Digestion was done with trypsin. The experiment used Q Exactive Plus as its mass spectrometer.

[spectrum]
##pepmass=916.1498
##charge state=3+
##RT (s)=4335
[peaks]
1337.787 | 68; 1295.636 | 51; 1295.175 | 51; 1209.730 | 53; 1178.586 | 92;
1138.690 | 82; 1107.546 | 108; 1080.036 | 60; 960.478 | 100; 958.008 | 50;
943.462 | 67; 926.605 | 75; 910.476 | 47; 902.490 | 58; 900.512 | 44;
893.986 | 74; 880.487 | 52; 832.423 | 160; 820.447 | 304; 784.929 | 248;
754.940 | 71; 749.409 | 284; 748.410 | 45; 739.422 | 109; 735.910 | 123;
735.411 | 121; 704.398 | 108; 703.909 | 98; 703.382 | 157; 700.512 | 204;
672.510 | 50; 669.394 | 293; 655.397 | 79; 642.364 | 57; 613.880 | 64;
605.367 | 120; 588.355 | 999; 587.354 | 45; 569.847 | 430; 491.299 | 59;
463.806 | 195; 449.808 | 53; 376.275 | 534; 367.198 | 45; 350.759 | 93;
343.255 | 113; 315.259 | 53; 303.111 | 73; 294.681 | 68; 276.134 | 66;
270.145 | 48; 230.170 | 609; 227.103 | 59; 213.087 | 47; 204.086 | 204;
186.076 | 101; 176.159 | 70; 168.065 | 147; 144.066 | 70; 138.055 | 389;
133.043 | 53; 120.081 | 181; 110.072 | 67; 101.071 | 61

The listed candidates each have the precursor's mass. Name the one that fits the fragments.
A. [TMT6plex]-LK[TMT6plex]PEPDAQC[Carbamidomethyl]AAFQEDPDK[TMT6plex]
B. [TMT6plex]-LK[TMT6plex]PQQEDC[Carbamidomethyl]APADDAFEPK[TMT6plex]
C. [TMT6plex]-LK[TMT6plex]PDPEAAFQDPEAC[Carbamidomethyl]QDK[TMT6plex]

Option A: [TMT6plex]-LK[TMT6plex]PEPDAQC[Carbamidomethyl]AAFQEDPDK[TMT6plex]. Matched b and y ion counts: 26 for A, 4 for B and 9 for C.

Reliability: 99%
Interpreted peaks:
101.07  imm(Q)
120.08  imm(F)
133.04  imm(C(cam))
213.09  int(PD)
227.10  int(PE)
230.17  cleaved tag
276.13  int(FQ)
294.68  y3^2
303.11  int(C[Carbamidomethyl]AA)
315.26  a1
343.26  b1
350.76  b2^2
376.28  y1
463.81  b4^2
491.30  y2
569.85  b6^2
588.36  y3
605.37  b7^2
669.39  b8^2
672.51  a2
700.51  b2
703.38  y4
749.41  b9^2
784.93  b10^2
820.45  b11^2
832.42  y5
893.99  b12^2
910.48  p-17^3
926.61  b4
943.46  y6-17
958.01  b13^2
960.48  y6
1080.04  b15^2
1107.55  y7
1138.69  b6
1178.59  y8
1209.73  b7
1337.79  b8